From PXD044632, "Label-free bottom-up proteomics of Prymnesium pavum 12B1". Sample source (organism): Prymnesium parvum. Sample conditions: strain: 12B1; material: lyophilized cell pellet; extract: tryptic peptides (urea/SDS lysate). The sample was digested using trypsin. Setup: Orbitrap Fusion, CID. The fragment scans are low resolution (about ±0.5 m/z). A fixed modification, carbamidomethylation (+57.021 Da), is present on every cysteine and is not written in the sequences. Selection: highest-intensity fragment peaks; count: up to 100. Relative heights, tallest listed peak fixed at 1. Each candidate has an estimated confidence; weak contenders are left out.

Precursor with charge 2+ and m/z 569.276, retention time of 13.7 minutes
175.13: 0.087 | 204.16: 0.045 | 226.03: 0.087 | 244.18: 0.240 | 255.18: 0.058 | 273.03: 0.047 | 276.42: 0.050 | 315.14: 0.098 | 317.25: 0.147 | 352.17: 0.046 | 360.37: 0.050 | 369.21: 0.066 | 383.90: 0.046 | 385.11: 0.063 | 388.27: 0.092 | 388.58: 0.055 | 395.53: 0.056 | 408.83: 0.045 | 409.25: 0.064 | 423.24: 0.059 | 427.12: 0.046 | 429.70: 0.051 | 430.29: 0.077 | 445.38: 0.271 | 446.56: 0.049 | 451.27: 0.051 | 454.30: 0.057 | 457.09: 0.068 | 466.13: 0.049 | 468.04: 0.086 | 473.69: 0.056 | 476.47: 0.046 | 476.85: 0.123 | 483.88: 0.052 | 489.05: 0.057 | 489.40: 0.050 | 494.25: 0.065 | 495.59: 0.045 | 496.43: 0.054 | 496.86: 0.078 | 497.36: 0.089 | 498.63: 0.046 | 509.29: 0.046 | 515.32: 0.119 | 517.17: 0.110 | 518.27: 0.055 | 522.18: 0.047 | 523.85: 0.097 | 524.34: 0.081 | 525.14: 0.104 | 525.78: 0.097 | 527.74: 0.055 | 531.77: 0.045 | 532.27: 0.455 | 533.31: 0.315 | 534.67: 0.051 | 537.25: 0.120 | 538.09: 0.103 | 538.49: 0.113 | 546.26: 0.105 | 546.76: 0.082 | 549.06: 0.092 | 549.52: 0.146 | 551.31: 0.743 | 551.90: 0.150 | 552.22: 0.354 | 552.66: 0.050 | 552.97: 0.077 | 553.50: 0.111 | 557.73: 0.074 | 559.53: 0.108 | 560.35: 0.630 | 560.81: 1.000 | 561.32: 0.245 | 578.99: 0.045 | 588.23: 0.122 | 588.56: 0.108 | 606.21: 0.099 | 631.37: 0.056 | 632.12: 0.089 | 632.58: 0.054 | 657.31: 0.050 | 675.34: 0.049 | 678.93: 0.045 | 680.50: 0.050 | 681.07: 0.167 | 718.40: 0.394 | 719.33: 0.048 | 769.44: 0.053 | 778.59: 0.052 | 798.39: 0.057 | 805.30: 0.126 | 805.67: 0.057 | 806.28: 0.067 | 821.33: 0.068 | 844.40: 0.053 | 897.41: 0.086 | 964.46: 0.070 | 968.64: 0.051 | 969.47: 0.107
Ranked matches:
* SSSASSVSGAAAR (0.99)
Elemental formula: C43H76N16O20
Explained intensity: 29%
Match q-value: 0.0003
Source protein: Chromo domain-containing protein (AB1Y20_013269, A0AB34ILN9)
Protein positions: 457-469
Species: Prymnesium parvum
Measured neutral mass: 1136.537 Da
Peak labels:
mz,ion
317.25,y3
388.27,y4
445.38,y5
532.27,y6
631.37,y7
718.40,y8
805.30,y9
525.78,y12²⁺
606.21,b7
821.33,b10
515.32,y6-NH3
244.18,b3-H2O
315.14,b4-H2O
588.23,b7-H2O
675.34,b8-H2O
175.13,b2 or y1
560.35,precursor-H2O²⁺
446.56,y5 13C
719.33,y8 13C